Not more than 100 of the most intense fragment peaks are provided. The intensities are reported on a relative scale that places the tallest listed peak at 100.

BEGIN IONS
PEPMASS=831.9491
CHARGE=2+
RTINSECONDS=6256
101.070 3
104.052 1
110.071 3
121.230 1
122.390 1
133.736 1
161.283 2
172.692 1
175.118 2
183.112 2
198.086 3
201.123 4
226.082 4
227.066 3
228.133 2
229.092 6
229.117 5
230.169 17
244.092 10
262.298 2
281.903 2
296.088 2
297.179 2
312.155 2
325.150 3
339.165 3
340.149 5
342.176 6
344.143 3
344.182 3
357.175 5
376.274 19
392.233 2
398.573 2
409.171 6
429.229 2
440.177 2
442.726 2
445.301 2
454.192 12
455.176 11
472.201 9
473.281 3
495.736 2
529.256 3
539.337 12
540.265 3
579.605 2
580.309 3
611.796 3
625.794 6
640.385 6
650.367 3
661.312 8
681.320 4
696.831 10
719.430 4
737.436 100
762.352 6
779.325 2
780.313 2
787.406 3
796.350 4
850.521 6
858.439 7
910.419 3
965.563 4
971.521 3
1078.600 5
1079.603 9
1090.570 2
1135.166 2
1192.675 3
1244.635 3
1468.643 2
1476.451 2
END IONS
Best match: QDLDINNIPTYK(tmt) 99%
Modified residues: a TMT 6/10/11-plex tag on K12
Precursor mass error: +0.5 ppm
Matched intensity: 64%
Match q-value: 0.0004
Protein: Calbindin (CALB1, A0ABI7YP69)
Protein's organism: Felis catus
What each peak is: 101.070: a1, 201.123: internal-DL-28, 226.082: b2-18, 227.066: b2-17, 228.133: internal-IN, 229.092: internal-NN, 229.117: internal-DL, 230.169: cleaved tag, 244.092: b2, 339.165: b3-18, 340.149: b3-17, 342.176: internal-INN, 344.143: internal-DLD, 357.175: b3, 376.274: y1, 454.192: b4-18, 455.176: b4-17, 472.201: b4, 539.337: y2, 640.385: y3, 681.320: b6-18, 719.430: y4-18, 737.436: y4, 796.350: b7-17, 850.521: y5, 1078.600: y7

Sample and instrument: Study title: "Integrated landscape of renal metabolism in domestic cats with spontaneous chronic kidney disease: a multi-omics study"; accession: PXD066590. Sample organism: Felis catus. Recorded for this sample: material: kidney cortex. Proteolysis was carried out with trypsin. Data were collected on Orbitrap Fusion Lumos.